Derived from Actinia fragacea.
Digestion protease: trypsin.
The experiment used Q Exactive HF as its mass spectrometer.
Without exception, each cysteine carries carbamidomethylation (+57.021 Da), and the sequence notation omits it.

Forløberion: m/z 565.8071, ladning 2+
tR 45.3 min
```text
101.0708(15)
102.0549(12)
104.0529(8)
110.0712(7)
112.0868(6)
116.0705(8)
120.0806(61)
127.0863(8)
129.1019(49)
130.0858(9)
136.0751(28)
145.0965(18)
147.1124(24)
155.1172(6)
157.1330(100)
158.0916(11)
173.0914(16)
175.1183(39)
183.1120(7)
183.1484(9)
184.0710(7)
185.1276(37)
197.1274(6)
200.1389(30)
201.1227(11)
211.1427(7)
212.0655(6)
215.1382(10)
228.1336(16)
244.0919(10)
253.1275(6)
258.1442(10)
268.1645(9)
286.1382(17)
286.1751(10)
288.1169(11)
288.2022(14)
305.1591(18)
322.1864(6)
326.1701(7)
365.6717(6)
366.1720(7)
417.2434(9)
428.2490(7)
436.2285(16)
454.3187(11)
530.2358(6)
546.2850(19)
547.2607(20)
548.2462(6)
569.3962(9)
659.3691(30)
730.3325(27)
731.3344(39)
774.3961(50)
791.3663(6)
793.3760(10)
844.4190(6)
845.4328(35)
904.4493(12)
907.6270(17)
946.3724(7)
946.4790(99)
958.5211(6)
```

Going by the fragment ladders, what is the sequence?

The precursor is at m/z 565.8071, its charge is 2+, and its neutral mass is 1129.600 Da.

y series read C-terminus first; origin at water plus a proton (19.018):
y1 175.1183: +156.1005 = R
y2 288.2022: +113.0839 = L/I
y3 417.2434: +129.0412 = E
y4 546.2850: +129.0416 = E
y5 659.3691: +113.0841 = L/I
y6 774.3961: +115.0270 = D
y7 845.4328: +71.0367 = A
y8 946.4790: +101.0462 = T
End of the y ladder to MH+: 184.13 = a mass that would fit A + L/I

The b series is read from the N-terminus and starts from a proton (1.007):
b2 185.1276: +184.1203 = a mass that would fit A + L/I
b3 286.1751: +101.0475 = T

The steps fix [184.1203 Da]TADLEELR, where a mass stands for residues that they leave open. Any L could be I.

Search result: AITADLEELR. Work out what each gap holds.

184.1203 Da is AI, whose residues add up to 184.121.
Peptide mass: 1129.598 Da (calculated).

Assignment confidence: almost certain, 99%
Fragment assignments: 175.1183 = y1 +R, 288.2022 = y2 +L, 417.2434 = y3 +E, 546.2850 = y4 +E, 659.3691 = y5 +L, 774.3961 = y6 +D, 845.4328 = y7 +A, 946.4790 = y8 +T, 185.1276 = b2 +AI, 286.1751 = b3 +T, 158.0916 = y1-NH3, 268.1645 = b3-H2O, 157.1330 = a2, 145.0965 = int TA-CO, 173.0914 = int TA, 197.1274 = int IT-H2O, 215.1382 = int IT, 288.1169 = int TAD, 102.0549 = imm. E, 112.0868 = imm. R-NH3